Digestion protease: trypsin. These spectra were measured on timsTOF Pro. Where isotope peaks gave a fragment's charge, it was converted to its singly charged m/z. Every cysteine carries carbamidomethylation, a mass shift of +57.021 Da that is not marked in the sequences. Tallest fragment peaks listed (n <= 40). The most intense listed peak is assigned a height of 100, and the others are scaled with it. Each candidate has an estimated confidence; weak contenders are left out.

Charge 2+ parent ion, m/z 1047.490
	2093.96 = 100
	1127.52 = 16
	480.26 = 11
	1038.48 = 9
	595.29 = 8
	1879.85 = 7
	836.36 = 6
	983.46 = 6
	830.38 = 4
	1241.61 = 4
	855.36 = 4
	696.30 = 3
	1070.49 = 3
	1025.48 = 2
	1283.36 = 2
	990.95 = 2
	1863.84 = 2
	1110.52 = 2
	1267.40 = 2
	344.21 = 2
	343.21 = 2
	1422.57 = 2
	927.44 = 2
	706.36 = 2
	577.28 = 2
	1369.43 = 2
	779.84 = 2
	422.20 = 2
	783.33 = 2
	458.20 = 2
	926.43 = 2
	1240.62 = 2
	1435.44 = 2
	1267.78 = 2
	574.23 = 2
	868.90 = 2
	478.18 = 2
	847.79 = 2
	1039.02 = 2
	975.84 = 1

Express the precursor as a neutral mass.
First m/z − 1.00728, then × 2: 2092.965 Da.

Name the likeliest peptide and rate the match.
1) LTGYTCSAIGSGPYAN[Deamidated]HAPR	98%

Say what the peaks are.
2093.96	precursor
1127.52	y11
480.26	y4
1038.48	precursor-H2O++
595.29	y5
1879.85	y18
836.36	b8-H2O
983.46	y9
830.38	y16++
696.30	b6
1070.49	y10
990.95	y19++
1110.52	y11-NH3
343.21	y3
927.44	y8 M+1
779.84	y15++
783.33	b7
926.43	y8
1240.62	y12

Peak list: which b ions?
b6 and b7.

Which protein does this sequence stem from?
Tektin-5 (Tekt5, G5E8A8), residues 482 to 501.

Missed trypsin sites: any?
Count: 0.